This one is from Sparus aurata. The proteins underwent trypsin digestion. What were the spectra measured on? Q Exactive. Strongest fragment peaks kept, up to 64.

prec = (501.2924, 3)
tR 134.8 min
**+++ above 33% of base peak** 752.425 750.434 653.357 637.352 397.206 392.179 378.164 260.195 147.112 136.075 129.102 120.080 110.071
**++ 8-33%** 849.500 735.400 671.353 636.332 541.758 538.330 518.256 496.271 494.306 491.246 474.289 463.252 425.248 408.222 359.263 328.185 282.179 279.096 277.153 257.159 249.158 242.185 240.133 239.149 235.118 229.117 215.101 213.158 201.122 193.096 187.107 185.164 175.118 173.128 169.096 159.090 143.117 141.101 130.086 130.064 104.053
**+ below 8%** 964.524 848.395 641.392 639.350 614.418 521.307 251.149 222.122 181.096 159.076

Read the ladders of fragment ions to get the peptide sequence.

The precursor appears at m/z 501.2924 with charge 3+; its neutral mass is 1500.855 Da.

From a start of water plus a proton (19.018), the y ions read from the C-terminal end:
y1 147.112: +128.094 = K
y2 260.195: +113.083 = L/I
y3 359.263: +99.068 = V
y4 474.289: +115.026 = D
y5 637.352: +163.063 = Y
y6 750.434: +113.082 = L/I
y7 849.500: +99.066 = V
y8 964.524: +115.024 = D
Going from the last y ion to the whole peptide (MH+): 537.34 = an open gap

For the b series, read from the N-terminus and start from a proton (1.007):
b2 257.159: +256.152 = a gap that could be K + Q
b4 425.248: +168.089 = a gap that could be A + P
b5 538.330: +113.082 = L/I
b6 653.357: +115.027 = D
b7 752.425: +99.068 = V

Reading, N- to C-terminus: {256.152}{168.089}LDVLYDVLK (unresolved stretches are given as masses). I and L are not distinguished.

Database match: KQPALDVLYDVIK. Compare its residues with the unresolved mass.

The gap of 256.152 is KQ, calculated 256.154.
The gap of 168.089 is PA, calculated 168.090.
Its calculated mass is 1500.855 Da, and the precursor gives 1500.855.

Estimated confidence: 99%
What each peak is:
120.08	b2-H2O^2
129.10	y1-H2O
130.09	y1-NH3
136.08	immonium Y
147.11	y1
169.10	b3-NH3^2
185.16	internal-VL-CO
187.11	internal-DV-CO
201.12	internal-LD-CO
213.16	internal-VL
215.10	internal-DV
229.12	internal-LD
239.15	b2-H2O
240.13	b2-NH3
242.19	y2-H2O
249.16	internal-LY-CO
257.16	b2
260.20	y2
277.15	internal-LY
279.10	internal-YD
282.18	internal-PAL
328.19	internal-LDV
359.26	y3
378.16	internal-YDV
392.18	internal-LYD
397.21	internal-PALD
408.22	b4-NH3
425.25	b4
474.29	y4
491.25	internal-DVLY
496.27	internal-PALDV
521.31	b5-NH3
538.33	b5
636.33	b6-NH3
637.35	y5
653.36	b6
735.40	b7-NH3
750.43	y6
752.43	b7
849.50	y7
964.52	y8